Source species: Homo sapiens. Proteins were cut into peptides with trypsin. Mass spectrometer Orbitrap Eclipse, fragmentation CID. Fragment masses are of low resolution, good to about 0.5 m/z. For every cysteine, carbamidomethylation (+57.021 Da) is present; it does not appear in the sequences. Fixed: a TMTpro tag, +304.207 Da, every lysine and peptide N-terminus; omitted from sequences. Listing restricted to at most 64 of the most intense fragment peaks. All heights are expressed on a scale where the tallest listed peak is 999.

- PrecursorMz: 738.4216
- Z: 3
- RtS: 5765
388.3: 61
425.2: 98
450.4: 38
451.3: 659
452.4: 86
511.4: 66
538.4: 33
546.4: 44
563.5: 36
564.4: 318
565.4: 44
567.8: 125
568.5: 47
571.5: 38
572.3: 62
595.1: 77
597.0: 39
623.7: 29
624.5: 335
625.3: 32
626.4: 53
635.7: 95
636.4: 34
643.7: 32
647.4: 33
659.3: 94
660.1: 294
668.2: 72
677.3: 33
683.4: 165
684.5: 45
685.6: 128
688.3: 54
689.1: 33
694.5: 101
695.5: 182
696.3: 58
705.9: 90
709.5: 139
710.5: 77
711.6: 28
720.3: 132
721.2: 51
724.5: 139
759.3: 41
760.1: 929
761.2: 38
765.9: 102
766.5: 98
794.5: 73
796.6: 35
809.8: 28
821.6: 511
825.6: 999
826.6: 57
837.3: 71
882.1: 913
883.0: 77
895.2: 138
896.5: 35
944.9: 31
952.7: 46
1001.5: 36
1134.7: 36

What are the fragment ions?
451.3 is y1, 564.4 is y2, 695.5 is y3, 766.5 is y4, 597.0 is y8++, 796.6 is y12++, 821.6 is b5, 511.4 is b7++, 1134.7 is b8, 567.8 is b8++, 624.5 is b9++, 660.1 is b10++, 724.5 is b11++, 760.1 is b12++, 825.6 is b13++, 882.1 is b14++, 546.4 is y2-H2O, 452.4 is y1 isotope, 565.4 is y2 isotope, 696.3 is y3 isotope

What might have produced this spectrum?
GYPQAEALLAEAMLK
Certainty: 99%

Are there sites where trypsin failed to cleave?
Zero missed sites.